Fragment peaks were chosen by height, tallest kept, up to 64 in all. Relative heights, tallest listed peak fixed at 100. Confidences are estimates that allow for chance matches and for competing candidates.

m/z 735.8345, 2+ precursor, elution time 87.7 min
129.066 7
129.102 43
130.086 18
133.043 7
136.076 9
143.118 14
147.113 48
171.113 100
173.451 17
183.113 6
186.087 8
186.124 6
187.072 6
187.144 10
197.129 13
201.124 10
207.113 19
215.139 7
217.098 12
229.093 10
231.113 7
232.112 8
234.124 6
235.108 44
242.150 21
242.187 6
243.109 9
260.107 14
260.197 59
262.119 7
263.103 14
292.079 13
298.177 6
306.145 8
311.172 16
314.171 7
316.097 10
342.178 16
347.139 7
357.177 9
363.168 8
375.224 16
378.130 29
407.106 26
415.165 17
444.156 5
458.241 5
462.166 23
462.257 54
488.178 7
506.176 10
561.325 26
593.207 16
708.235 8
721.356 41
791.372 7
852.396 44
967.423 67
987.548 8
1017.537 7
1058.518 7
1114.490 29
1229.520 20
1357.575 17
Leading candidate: IGAN(+0.98)FDMC(+57.02)VSDIK
ID confidence: 0.99
Modifications: deamidation on N4 and carbamidomethylation on C8; Formula: C62H99N15O22S2; Calculated monoisotopic mass: 1469.6531 Da; Explained intensity: 73%; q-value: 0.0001; Organism: Fusobacterium nucleatum; Observed mass: 1469.654 Da
Explained peaks:
129.066 GA internal
129.102 y1-H2O
130.086 y1-NH3
133.043 immonium C(cam)
143.118 a2
147.113 y1
171.113 b2
187.072 AN(+0.98) internal
232.112 C(+57.02)V-CO internal
235.108 N(+0.98)F-CO internal
242.150 b3
242.187 y2-H2O
260.107 C(+57.02)V internal
260.197 y2
263.103 N(+0.98)F internal
292.079 MC(+57.02) internal
347.139 C(+57.02)VS internal
357.177 b4
375.224 y3
378.130 N(+0.98)FD internal
407.106 DMC(+57.02) internal
462.166 C(+57.02)VSD internal
462.257 y4
506.176 DMC(+57.02)V internal
561.325 y5
721.356 y6
852.396 y7
967.423 y8
1114.490 y9
1229.520 y10
1357.575 y12

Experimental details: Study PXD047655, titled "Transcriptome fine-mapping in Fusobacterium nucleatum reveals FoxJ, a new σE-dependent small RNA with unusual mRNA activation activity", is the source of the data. Source species: Fusobacterium nucleatum subsp. nucleatum ATCC 23726. Conditions of this sample: strain: ATCC 23726; material: cells; genome: NZ_CP028109.1. Protease for the digest: trypsin. Data were collected with HCD fragmentation on Orbitrap Fusion.